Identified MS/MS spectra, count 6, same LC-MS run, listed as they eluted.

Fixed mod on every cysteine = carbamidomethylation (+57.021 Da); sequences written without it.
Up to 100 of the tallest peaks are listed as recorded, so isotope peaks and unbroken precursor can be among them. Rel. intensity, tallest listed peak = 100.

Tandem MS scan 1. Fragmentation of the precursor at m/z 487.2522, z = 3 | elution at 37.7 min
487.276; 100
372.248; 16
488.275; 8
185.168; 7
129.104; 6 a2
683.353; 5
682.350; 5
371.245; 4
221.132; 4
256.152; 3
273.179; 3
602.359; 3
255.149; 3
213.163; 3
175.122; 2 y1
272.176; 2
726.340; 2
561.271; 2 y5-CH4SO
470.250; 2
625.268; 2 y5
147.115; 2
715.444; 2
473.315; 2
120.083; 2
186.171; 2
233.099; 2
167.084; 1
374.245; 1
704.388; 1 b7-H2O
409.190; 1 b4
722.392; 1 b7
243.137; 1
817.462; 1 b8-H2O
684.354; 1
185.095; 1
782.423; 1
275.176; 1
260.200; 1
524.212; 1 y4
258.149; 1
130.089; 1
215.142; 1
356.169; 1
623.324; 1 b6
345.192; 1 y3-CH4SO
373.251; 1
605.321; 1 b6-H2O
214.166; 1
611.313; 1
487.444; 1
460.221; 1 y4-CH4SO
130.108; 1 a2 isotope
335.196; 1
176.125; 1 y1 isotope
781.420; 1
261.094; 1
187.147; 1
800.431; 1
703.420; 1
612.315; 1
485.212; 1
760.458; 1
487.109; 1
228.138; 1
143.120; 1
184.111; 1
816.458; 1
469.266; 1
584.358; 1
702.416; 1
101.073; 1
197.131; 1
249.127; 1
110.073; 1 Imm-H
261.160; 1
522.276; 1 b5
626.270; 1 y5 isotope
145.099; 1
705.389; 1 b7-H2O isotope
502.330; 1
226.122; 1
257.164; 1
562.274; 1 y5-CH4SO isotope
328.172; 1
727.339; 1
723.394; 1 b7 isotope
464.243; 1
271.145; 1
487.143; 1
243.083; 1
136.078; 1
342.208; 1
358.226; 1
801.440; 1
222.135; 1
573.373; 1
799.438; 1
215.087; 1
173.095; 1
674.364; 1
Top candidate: GVDHITVITDSM[Oxidation]R
Estimated confidence: 0.90
Alternative assignments: -

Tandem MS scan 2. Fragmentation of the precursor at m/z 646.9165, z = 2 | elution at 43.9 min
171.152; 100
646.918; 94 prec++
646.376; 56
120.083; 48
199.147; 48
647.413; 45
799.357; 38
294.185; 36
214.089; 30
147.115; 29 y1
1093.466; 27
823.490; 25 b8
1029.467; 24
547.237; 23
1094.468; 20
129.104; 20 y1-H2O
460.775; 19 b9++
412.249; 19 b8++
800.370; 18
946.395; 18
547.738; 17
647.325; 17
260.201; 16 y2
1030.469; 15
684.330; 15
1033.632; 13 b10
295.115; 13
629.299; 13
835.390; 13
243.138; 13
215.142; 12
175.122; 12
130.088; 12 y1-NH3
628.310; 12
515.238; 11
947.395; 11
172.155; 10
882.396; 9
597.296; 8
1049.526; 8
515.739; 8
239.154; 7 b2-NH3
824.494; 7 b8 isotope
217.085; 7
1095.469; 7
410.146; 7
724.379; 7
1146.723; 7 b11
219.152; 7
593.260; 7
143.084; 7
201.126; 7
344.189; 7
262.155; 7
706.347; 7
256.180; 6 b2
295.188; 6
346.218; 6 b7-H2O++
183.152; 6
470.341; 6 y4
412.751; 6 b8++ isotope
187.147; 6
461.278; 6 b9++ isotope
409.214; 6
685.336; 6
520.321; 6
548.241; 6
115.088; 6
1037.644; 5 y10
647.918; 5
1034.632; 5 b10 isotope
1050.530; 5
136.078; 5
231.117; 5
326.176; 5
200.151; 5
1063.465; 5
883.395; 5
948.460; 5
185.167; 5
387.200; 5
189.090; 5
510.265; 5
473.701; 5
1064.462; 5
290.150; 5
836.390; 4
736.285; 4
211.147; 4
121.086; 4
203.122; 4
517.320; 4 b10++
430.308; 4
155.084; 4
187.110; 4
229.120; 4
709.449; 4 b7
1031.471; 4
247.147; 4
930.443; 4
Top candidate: VRPGSIVNPLIK
Estimated confidence: 0.99
Alternative assignments: -
Another precursor seems to contribute: VVFM[Oxidation]DSSTDFK, charge 2, m/z 646.31; its peaks: b2 199.147, y2 294.185, y3 409.214, y4 510.265, y5 597.296, y6 684.330, y7 799.357, b8 883.395, y8 946.395, y9 1093.466

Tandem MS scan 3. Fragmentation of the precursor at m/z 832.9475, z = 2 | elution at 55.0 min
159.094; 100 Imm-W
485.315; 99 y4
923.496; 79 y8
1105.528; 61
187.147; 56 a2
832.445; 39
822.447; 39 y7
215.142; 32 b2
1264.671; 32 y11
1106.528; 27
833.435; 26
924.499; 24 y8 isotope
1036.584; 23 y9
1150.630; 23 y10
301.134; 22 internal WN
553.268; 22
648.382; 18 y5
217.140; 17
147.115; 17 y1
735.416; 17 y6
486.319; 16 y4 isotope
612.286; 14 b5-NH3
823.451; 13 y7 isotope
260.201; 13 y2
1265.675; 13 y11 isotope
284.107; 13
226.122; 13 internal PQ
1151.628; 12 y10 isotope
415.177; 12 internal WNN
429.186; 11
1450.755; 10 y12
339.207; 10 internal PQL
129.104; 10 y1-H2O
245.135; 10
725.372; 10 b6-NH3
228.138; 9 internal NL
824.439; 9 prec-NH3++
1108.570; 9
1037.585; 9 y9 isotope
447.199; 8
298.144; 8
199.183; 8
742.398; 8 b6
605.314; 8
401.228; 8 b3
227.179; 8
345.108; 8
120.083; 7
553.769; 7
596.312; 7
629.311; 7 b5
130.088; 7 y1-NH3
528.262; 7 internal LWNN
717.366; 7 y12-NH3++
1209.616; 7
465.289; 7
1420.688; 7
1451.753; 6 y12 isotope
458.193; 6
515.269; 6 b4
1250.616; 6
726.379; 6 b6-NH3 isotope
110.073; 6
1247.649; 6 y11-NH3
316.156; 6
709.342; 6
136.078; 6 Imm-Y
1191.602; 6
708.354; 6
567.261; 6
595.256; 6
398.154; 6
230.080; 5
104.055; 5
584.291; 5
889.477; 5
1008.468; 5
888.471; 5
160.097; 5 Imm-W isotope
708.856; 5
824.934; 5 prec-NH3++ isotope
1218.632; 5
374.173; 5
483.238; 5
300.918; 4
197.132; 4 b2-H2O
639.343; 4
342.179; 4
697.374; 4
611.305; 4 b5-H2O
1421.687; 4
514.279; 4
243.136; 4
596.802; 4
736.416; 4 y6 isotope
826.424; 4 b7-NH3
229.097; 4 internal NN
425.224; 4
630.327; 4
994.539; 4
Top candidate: TLWNNLTSSYPQLK
Estimated confidence: 0.99
Alternative assignments: -

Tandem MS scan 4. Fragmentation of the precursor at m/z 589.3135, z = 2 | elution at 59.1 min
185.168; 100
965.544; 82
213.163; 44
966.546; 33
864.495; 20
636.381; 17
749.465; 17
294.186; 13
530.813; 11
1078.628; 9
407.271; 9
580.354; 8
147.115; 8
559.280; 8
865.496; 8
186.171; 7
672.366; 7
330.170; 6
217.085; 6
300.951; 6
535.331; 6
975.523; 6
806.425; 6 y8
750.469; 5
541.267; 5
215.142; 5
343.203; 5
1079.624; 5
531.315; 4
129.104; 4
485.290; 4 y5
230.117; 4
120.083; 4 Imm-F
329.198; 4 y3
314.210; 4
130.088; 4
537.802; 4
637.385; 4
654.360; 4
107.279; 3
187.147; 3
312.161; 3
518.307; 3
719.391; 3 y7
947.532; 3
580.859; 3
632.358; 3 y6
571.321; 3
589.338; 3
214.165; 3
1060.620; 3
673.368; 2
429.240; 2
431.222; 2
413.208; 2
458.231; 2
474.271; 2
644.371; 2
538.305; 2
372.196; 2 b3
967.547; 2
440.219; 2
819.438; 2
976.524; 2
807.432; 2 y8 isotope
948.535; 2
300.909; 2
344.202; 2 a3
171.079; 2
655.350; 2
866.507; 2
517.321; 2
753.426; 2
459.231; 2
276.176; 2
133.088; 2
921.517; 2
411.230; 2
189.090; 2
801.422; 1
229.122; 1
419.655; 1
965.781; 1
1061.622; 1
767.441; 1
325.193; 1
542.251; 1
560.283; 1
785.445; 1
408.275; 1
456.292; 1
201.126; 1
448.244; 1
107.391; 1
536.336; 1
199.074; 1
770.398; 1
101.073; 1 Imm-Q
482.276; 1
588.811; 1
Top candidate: [Gln->pyro-Glu]-QFISSFGVGPR
Estimated confidence: 0.90
Alternative assignments: -
Another precursor seems to contribute: VLTDLTQIFK, charge 2, m/z 589.35; its peaks: y1 147.115, b2 213.163, y2 294.186, b3 314.210, y3 407.271, b4 429.240, y4 535.331, y5 636.381, y6 749.465, y7 864.495, y8 965.544, y9 1078.628

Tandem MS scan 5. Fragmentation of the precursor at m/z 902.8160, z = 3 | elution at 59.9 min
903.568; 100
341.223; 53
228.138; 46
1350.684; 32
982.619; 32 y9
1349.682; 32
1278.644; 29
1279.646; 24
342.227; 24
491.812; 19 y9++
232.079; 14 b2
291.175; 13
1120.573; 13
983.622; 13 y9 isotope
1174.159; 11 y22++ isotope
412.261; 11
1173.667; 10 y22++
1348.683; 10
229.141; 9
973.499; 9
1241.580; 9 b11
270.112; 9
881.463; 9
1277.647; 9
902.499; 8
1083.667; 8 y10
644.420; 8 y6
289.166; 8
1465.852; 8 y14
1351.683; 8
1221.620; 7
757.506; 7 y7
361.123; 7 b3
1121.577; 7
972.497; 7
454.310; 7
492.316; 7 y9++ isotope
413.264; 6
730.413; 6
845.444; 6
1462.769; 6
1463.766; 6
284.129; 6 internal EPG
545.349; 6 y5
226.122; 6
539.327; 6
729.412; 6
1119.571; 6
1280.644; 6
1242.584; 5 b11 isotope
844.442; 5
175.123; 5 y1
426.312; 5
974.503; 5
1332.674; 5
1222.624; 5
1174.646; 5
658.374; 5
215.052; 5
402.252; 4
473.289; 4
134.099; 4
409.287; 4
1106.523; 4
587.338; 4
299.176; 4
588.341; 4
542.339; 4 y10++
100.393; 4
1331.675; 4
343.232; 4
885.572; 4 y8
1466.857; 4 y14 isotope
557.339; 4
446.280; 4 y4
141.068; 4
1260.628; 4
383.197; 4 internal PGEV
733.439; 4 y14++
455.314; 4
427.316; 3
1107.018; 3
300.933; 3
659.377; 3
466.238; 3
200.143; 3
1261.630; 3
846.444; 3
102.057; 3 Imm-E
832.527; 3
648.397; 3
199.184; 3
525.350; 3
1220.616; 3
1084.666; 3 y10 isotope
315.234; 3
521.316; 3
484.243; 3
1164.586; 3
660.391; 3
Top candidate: ACEPGESIHFLPGEVTPQLVVSAIR
Estimated confidence: 0.90
Alternative assignments: -
Another precursor seems to contribute: LNLIAGTFQDAANAINR, charge 2, m/z 901.49; its peaks: b2 228.138, y2 289.166, b3 341.223, y3 402.252, b4 454.310, y4 473.289, b5 525.350, y5 587.338, y6 658.374, y7 729.412, y8 844.442, y9 972.497, y10 1119.571, y11 1220.616, y12 1277.647, y13 1348.683

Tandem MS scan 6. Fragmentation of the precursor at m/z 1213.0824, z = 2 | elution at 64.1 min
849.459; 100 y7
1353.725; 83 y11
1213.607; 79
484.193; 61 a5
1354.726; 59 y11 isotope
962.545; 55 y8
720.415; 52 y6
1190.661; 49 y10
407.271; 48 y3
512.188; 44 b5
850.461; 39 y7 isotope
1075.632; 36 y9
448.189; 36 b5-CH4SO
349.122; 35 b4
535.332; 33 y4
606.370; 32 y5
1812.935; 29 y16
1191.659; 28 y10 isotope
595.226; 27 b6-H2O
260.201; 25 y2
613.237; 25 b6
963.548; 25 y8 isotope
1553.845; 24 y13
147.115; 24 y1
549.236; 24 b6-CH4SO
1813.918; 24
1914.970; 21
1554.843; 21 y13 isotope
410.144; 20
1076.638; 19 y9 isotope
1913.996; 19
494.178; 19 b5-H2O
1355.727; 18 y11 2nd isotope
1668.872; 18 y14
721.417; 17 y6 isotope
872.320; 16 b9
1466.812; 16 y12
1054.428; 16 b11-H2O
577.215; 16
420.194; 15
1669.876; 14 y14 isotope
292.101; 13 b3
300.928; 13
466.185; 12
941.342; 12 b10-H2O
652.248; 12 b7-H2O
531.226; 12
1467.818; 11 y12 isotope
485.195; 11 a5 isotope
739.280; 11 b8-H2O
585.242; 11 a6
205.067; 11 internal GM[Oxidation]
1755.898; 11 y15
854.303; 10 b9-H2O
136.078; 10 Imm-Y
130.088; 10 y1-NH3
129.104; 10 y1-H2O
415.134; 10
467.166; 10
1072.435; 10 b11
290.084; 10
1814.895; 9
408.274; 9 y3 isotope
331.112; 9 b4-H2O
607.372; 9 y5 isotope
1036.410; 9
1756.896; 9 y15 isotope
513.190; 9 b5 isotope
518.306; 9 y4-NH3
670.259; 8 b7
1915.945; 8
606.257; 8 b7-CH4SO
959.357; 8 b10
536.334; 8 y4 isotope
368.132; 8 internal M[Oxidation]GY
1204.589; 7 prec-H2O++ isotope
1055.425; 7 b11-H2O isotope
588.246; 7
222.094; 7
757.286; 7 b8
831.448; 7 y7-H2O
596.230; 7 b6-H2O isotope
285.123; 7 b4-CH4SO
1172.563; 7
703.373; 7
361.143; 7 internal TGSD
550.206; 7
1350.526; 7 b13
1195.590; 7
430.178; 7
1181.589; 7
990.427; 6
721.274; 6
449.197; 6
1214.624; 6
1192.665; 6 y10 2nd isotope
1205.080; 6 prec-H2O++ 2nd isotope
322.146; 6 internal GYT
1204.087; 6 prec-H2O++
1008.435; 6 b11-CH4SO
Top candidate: SGM[Oxidation]GYTGSDSIYDLIENAQFIK
Estimated confidence: 0.99
Alternative assignments: -

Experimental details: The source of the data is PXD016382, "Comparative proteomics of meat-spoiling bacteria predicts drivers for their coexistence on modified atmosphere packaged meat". Experimental condition: material: bacterial cells; medium: meat simulation medium; time: exponential growth phase. The proteins underwent trypsin digestion. Peptides were fragmented with HCD and the spectra were recorded on Q Exactive HF-X.